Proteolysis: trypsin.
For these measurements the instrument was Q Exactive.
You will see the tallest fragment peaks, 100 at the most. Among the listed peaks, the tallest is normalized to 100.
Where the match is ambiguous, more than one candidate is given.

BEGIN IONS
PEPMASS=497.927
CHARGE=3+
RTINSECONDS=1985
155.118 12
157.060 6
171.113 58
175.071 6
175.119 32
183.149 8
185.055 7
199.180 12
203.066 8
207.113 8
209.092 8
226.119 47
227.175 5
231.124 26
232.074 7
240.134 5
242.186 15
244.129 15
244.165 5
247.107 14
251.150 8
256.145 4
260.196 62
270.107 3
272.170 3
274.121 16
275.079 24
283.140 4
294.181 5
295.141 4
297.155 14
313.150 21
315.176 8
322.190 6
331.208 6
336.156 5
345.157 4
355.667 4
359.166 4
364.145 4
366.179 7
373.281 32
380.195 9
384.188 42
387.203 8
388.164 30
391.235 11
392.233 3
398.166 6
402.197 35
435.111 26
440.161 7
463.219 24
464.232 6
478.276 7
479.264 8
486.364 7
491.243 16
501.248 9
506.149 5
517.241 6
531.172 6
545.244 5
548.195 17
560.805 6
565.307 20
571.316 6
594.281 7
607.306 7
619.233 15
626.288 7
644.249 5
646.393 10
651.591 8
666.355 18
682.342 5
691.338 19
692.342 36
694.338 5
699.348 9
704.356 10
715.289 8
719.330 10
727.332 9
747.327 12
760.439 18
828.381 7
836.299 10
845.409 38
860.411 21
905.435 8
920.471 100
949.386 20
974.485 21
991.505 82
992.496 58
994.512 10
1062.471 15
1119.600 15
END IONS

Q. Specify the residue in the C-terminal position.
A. Lysine, K.

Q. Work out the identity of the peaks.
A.
- 260.196: y(2)+
- 373.281: y(3)+
- 486.364: y(4)+
- 646.393: y(5)+
- 760.439: y(6)+
- 920.471: y(7)+
- 991.505: y(8)+
- 1119.600: y(9)+
- 171.113: b(2)+
- 242.186: y(2)-H2O+
- 974.485: y(8)-NH3+
- 240.134: b(3)-H2O+
- 387.203: C[+57.0215]LL internal
- 388.164: NC[+57.0215]L internal
- 402.197: SDKA internal
- 435.111: C[+57.0215]NC[+57.0215] internal
- 501.248: NC[+57.0215]LL internal
- 506.149: AC[+57.0215]NC[+57.0215] internal
- 548.195: C[+57.0215]NC[+57.0215]L internal

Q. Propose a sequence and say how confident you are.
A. AVSDKAC[+57.0215]NC[+57.0215]LLLK
Assignment confidence: 99%

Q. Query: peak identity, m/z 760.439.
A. The ion y(6)+ accounts for m/z 760.439: the last 6 residues (NCLLLK), charge 1+.

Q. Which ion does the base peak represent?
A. Peak m/z 920.471 -> y(7)+: the last 7 residues (CNCLLLK), charge 1+.

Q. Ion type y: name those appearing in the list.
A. y2, y3, y4, y5, y6, y7, y8 and y9.